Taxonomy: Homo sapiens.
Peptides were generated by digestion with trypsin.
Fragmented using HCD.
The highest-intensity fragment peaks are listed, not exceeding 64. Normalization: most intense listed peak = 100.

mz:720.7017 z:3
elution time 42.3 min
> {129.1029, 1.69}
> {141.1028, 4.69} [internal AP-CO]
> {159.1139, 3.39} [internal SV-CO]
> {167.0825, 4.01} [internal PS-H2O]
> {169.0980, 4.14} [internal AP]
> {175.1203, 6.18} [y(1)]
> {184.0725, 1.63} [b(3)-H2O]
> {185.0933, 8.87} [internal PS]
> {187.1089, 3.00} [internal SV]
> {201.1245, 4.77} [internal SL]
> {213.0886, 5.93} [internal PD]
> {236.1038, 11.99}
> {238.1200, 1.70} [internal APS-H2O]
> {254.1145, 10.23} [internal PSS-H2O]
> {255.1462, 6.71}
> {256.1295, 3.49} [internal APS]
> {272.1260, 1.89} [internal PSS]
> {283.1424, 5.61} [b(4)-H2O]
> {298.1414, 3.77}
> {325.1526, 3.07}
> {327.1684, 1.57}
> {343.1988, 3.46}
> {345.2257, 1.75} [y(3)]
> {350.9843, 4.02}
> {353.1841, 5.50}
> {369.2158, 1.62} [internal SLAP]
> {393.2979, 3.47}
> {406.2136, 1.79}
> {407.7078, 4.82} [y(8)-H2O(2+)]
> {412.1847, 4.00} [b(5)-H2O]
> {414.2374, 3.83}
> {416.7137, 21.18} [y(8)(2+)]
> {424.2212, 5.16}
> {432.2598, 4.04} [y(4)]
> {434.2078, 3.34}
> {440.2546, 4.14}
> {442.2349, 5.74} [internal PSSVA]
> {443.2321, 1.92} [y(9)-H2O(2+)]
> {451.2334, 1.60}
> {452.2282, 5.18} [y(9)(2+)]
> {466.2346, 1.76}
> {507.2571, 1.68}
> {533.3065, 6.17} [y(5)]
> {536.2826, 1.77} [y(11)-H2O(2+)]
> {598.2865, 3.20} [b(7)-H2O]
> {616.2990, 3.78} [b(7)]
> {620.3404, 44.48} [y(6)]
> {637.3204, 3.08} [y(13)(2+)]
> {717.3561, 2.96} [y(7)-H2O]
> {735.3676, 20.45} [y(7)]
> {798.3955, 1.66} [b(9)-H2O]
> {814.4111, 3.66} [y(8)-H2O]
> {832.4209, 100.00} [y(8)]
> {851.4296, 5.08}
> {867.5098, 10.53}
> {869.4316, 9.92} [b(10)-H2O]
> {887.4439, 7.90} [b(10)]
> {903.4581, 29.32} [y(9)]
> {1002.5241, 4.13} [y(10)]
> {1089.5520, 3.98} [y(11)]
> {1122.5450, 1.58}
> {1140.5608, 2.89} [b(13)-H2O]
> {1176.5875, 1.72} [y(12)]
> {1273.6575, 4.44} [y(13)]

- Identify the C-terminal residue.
  That is arginine (R).

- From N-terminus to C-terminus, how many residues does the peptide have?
  Residue count: 23.

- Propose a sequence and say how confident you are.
  GGSVESVSLAPSSVAPDSTSGLR
Match confidence: 0.99

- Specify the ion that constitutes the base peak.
  m/z 832.4209: y(8), the last 8 residues (PDSTSGLR), charge 1+.

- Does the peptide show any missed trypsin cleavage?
  There are none.

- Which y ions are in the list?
  y1, y3, y4, y5, y6, y7, y8, y9, y10, y11, y12 and y13.